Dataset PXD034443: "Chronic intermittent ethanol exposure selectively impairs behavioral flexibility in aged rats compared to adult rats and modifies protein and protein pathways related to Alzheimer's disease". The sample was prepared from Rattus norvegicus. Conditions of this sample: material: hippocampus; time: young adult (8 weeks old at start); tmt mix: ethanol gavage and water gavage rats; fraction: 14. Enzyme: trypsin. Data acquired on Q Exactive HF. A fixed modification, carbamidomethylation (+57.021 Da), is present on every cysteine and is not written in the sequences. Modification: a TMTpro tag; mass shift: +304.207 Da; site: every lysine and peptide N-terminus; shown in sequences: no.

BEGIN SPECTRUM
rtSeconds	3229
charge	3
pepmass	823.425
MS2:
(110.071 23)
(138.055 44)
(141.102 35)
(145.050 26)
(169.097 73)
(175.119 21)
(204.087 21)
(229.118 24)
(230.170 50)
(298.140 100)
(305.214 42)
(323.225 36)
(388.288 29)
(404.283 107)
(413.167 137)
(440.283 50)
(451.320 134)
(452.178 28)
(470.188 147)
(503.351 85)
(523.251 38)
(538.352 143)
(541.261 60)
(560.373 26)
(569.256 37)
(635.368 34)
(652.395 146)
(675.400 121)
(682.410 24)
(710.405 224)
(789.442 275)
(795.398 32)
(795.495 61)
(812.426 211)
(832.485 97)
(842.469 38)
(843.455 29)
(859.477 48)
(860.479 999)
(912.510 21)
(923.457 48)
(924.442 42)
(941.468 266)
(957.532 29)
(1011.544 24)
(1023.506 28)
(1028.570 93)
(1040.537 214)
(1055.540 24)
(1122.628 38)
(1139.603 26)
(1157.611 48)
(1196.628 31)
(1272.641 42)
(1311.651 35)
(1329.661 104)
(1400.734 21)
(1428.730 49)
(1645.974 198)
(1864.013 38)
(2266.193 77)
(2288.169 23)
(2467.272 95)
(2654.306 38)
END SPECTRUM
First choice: VVGDNAPAEDGVVECNSK (secure, 99%)
Modified residues: only the fixed ones
Elemental formula: C91[13C]14H172N24[15N]4O37S
Calculated mass: 2467.2510 Da
Bonds covered: 17 of 17
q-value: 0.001
Protein: Protein NDRG4 (Ndrg4, Q9Z2L9)
Species: Rattus norvegicus
Precursor neutral mass: 2467.253 Da
Cleavage: one end was not made by the enzyme
Residues the ladder does not order: none
Annotation: {"451.320": "y(1)", "538.352": "y(2)", "652.395": "y(3)", "812.426": "y(4)", "941.468": "y(5)", "1040.537": "y(6)", "1139.603": "y(7)", "1196.628": "y(8)", "1311.651": "y(9)", "404.283": "b(1)", "503.351": "b(2)", "560.373": "b(3)", "675.400": "b(4)", "789.442": "b(5)", "860.479": "b(6)", "957.532": "b(7)", "1028.570": "b(8)", "1157.611": "b(9)", "1272.641": "b(10)", "1329.661": "b(11)", "1428.730": "b(12)", "635.368": "y(3)-NH3", "795.398": "y(4)-NH3", "923.457": "y(5)-H2O", "924.442": "y(5)-NH3", "1023.506": "y(6)-NH3", "842.469": "b(6)-H2O", "843.455": "b(6)-NH3", "1011.544": "b(8)-NH3", "832.485": "a(6)", "1400.734": "a(12)", "141.102": "internal-AP-CO", "169.097": "internal-AP", "229.118": "internal-VE", "298.140": "internal-PAE", "413.167": "internal-PAED", "470.188": "internal-PAEDG", "569.256": "internal-PAEDGV", "305.214": "intact tag"}